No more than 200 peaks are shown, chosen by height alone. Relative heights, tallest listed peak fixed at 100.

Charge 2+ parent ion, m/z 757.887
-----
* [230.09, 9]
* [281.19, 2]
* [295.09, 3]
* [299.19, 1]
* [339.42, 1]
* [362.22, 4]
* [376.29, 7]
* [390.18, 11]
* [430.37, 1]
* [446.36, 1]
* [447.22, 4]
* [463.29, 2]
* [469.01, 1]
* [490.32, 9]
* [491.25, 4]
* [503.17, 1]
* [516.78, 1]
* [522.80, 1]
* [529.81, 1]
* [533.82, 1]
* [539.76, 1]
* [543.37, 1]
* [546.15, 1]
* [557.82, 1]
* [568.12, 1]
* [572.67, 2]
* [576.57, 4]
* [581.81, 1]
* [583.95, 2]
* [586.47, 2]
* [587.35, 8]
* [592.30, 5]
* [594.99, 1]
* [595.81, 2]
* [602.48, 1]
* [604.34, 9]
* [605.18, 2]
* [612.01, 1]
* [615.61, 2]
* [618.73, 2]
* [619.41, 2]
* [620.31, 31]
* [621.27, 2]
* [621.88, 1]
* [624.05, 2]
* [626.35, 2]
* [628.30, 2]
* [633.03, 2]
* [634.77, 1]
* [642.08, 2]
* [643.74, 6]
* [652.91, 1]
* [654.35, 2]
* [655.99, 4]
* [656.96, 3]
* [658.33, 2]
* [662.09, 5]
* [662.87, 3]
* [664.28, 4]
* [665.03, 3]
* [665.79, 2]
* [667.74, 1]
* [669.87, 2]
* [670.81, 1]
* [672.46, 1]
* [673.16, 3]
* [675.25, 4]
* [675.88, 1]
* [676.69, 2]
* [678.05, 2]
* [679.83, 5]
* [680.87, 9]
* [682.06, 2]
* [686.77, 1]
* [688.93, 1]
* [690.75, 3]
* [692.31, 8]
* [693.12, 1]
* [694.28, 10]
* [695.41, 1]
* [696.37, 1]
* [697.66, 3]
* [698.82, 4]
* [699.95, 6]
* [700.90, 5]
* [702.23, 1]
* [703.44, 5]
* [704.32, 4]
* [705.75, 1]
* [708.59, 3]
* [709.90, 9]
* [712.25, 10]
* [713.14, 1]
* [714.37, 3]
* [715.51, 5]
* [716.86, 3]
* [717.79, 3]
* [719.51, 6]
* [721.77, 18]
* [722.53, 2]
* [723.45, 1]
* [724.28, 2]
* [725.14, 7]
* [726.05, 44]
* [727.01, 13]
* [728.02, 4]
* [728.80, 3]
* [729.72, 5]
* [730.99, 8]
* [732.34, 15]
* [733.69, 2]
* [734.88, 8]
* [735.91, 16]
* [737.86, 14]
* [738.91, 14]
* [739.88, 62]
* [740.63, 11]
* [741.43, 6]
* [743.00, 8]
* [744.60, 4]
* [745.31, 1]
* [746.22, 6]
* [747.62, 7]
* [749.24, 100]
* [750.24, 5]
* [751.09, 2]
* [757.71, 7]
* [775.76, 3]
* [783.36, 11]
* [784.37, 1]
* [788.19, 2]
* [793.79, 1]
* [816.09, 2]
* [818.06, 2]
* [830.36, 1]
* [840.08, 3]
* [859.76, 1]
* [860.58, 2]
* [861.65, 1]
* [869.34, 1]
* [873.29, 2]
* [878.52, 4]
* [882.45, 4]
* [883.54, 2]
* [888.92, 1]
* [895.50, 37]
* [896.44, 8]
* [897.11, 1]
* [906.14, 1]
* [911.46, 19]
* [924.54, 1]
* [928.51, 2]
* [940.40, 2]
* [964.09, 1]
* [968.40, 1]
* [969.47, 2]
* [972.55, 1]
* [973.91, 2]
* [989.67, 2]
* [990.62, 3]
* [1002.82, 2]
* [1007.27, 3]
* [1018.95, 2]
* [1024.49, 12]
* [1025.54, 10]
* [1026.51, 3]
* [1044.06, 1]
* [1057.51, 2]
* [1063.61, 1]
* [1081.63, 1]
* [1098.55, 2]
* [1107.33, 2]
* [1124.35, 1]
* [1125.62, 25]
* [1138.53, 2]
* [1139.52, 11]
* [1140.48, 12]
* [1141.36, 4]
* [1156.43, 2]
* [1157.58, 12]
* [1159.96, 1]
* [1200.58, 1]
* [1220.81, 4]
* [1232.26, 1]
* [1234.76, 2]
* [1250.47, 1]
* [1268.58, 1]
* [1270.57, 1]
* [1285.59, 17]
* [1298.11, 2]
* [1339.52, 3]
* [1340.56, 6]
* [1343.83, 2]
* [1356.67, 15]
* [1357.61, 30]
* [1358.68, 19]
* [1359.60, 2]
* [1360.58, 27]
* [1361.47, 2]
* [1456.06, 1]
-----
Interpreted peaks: precursor-H2O^2 at 749.24, y5 at 895.50, b3 at 620.31, y7 at 1125.62, b5 at 911.46, y4 at 732.34, y6 at 1024.49, b1 at 390.18, b7 at 1139.52, b4 at 783.36, y2 at 490.32, y3 at 604.34, y3-NH3 at 587.35, y5 iso1 at 896.44, y1 at 376.29, a3 at 592.30, a1 at 362.22, y5-NH3 at 878.52, y3 iso1 at 605.18, b3 iso1 at 621.27, b4 iso1 at 784.37
Putative peptide: (tmt)-C(cam)TEYQNNK(tmt) (firm)
PTMs: a TMT 6/10/11-plex tag on the N-terminus, carbamidomethylation on C1 and a TMT 6/10/11-plex tag on K8; Share of listed intensity explained: 30%; Bond coverage: 7 of 7; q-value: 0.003; From protein: COMM domain-containing protein 3 (COMMD3, Q9UBI1); Position in protein: 101-108; Species: Homo sapiens; Neutral mass: 1513.759 Da

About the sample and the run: The sample is from Homo sapiens. Sample details: fraction: 17. Proteins were subjected to digestion with trypsin. The mass spectrometer used was Orbitrap Fusion Lumos, with CID as the fragmentation method. Fragment tolerance: 0.5 m/z.